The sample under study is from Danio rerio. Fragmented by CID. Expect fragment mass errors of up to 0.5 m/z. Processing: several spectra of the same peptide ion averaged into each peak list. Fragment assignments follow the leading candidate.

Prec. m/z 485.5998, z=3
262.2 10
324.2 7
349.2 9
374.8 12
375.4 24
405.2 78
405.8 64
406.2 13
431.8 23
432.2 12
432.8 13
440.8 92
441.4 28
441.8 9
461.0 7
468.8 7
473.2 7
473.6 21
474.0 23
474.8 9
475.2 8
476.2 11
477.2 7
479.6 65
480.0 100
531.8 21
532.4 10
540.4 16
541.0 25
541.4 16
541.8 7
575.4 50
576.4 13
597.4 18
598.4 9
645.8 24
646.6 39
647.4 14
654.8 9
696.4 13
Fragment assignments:
262.2	y2 +DK
375.4	y3 +I
575.4	y5 +SL
646.6	y6 +A
696.4	b6
405.2	b7^2 +L
440.8	b8^2 +A
541.0	b10^2 +SL
597.4	b11^2 +I
654.8	b12^2 +D
480.0	p-H2O^3
576.4	y5 M+1
647.4	y6 M+1
Possible identities: {"RPPETDLASLIDK": "99%"}
Modifications: none
Elemental formula: C63H107N17O22
Share of listed intensity explained: 52%
Backbone bonds with an ion: 6 of 12
Order not fixed by the main ion series: R1-D6, S9-L10